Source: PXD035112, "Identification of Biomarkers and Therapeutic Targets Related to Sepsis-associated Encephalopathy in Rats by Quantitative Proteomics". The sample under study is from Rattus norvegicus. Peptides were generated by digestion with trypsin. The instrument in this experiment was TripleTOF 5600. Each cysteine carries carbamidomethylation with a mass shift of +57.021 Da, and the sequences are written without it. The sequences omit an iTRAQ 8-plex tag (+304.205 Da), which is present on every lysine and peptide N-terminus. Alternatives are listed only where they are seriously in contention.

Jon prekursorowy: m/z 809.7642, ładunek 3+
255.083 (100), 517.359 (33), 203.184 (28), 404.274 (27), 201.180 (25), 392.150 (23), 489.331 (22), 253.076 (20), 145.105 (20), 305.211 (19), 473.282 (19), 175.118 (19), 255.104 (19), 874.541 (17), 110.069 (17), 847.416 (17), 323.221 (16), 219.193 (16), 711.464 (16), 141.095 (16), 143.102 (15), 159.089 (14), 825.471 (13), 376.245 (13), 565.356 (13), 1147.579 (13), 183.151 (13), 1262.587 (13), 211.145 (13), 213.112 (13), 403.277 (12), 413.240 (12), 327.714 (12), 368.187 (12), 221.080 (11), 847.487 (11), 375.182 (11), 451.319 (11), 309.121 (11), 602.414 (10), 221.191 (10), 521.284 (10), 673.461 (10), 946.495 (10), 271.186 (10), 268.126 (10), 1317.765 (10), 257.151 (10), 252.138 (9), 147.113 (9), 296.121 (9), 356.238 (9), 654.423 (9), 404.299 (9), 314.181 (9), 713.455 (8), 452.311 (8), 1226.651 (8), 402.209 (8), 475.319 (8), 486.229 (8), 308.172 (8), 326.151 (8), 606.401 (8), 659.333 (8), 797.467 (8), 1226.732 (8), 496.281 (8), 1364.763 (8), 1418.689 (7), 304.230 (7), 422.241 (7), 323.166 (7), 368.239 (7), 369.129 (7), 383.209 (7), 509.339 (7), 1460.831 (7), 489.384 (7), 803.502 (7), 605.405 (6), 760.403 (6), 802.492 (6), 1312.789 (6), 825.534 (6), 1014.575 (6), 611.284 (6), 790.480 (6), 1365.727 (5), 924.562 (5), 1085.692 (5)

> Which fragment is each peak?
m/z 175.118: y1 +R
m/z 473.282: y5
m/z 760.403: y7 +TW
m/z 946.495: y9 +VS
m/z 1147.579: y11 +NS
m/z 1262.587: y12 +D
m/z 1418.689: y14 +GV
m/z 404.274: b1 +V
m/z 517.359: b2 +I
m/z 654.423: b3 +H
m/z 327.714: b3^2+
m/z 825.471: b5 +GN
m/z 413.240: b5^2+
m/z 496.281: b7-H2O^2+
m/z 110.069: H immonium
m/z 159.089: W immonium
m/z 305.211: intact tag

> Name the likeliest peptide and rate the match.
VIHGNPSGVDNSVSTWGGALR
Estimated probability: 99%

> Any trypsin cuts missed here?
The peptide contains none.

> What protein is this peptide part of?
Mevalonate kinase (Mvk, P17256), residues 195 to 215.

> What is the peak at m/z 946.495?
The identity of the m/z 946.495 peak is y9: the last 9 residues (VSTWGGALR), charge 1+.